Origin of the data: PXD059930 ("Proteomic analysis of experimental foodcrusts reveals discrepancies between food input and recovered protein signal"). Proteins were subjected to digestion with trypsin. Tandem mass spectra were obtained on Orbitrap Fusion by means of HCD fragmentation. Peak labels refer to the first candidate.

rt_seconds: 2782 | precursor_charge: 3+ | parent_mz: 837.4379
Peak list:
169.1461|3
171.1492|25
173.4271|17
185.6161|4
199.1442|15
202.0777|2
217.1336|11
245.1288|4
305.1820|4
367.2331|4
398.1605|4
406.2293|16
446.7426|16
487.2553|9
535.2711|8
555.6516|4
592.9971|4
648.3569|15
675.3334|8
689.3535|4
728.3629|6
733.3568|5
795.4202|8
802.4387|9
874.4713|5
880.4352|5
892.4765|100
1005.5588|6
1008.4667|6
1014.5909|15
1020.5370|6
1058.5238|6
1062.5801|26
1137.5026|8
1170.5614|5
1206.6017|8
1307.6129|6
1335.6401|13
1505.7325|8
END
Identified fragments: 892.4765: y8 | 1062.5801: y10 | 171.1492: a2 | 446.7426: y8^2+ | 406.2293: y4 | 199.1442: b2 | 648.3569: y6 | 1335.6401: b13 | 217.1336: int(PF-CO) | 487.2553: int(PFLE) | 802.4387: b8 | 1206.6017: b12 | 795.4202: y7 | 1505.7325: b15 | 535.2711: y5 | 675.3334: int(PFLETS) | 1005.5588: y9 | 1020.5370: b10 | 874.4713: y8-H2O | 305.1820: y3 | 245.1288: int(PF)
Best candidate: VVSSETAKAFADEIGIPFLETSAK (confidence 99%)
Modifications: none
Formula: C113H180N26O38
Calculated mass: 2509.2952 Da
Matched intensity: 75%
Bonds covered: 13 of 23
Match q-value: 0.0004
Protein: Uncharacterized protein (BVRB_007960, A0A0J8DX81)
Location: 130-153
Taxon: Beta vulgaris
Neutral mass: 2509.292 Da